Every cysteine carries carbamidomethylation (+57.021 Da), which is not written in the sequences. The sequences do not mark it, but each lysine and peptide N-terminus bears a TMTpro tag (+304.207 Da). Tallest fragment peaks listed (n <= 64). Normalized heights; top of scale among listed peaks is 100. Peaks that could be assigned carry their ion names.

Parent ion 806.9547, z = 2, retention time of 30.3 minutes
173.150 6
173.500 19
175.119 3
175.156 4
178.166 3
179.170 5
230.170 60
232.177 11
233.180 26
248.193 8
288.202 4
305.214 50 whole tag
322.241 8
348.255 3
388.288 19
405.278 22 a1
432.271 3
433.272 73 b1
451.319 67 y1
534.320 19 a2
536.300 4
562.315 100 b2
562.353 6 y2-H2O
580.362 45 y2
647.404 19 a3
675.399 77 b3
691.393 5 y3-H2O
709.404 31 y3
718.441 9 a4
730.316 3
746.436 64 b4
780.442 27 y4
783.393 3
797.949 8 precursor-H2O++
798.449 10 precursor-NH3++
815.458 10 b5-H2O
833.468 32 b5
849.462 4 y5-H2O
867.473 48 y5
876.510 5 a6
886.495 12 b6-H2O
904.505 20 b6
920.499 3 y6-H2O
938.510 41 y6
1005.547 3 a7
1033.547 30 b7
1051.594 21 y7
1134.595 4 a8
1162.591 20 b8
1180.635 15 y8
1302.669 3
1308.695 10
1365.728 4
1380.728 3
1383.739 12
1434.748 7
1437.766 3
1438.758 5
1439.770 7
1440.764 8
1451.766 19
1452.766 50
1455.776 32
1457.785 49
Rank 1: QELASAEEK
Confidence: very strong
Elemental formula: C57[13C]14H119N13[15N]4O24 | Error: -1.0 ppm | Bond coverage: 8 of 8 | From protein: Transmembrane and coiled-coil domain family 3 (Tmcc3, A0ABK0LNJ4) | Residues: 400-408 | Taxon: Rattus norvegicus | Precursor neutral mass: 1611.895 Da | Stretches of unproven order: none

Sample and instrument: Taxon: Rattus norvegicus. Sample details: material: whole brain. Digestion of the proteins employed trypsin. Precursors were fragmented using HCD; instrument: Orbitrap Fusion.